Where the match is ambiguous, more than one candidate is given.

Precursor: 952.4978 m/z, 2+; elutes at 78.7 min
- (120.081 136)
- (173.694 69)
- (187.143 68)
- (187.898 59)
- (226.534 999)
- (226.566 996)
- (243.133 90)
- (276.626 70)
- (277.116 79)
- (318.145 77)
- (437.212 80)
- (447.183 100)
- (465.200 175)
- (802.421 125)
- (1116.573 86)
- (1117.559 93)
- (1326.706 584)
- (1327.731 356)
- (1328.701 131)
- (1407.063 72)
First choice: TSFELPLSQVANSNIAGR
Certainty: toss-up, 60%
Neutral mass: 1902.981 Da
Fragment ions:
- Imm-F, 120.081
- b3-H2O, 318.145
- b4-H2O, 447.183
- b4, 465.200
- y8, 802.421
- y11, 1116.573
- y13, 1326.706

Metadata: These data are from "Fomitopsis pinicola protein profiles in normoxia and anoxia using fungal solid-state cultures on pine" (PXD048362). Sampled organism(s): Fomitopsis pinicola. Proteins were cut into peptides with trypsin. Spectra from Orbitrap Exploris 480.